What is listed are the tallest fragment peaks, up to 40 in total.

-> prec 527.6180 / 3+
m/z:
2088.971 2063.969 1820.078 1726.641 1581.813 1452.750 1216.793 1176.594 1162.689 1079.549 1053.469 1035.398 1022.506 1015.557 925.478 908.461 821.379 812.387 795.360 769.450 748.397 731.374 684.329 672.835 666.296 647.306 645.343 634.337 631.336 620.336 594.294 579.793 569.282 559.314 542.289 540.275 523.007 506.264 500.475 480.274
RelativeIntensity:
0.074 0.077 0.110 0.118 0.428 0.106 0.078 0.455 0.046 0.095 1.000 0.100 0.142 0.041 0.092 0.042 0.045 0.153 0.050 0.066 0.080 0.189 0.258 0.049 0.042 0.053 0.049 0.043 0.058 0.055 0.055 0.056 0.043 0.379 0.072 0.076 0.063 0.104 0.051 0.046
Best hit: KYLPGPLQDM[Oxidation]FKK
Est. probability: 99%
Elemental formula: C74H117N17O19S; Monoisotopic mass: 1579.8432 Da; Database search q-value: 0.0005; Neutral mass: 1579.832 Da
Identified fragments:
| m/z | ion |
|---|---|
| 540.275 | y9++ |
| 542.289 | b5-NH3 |
| 559.314 | b5 |
| 579.793 | y10-H2O++ |
| 620.336 | y5-CH4SO |
| 645.343 | y11++ |
| 684.329 | y5 |
| 748.397 | y6-CH4SO |
| 769.450 | b7 |
| 795.360 | y6-NH3 |
| 812.387 | y6 |
| 925.478 | y7 |
| 1015.557 | y9-CH4SO |
| 1079.549 | y9 |
| 1176.594 | y10 |
| 1452.750 | y12 |

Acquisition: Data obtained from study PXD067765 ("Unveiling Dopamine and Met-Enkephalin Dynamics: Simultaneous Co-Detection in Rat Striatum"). The sample was sourced from Rattus norvegicus. Sample conditions: material: striatal slice releasate; extract: C18 microbead capture. Digestion: none; peptides measured without protease treatment. The peptides were measured on timsTOF Pro 2.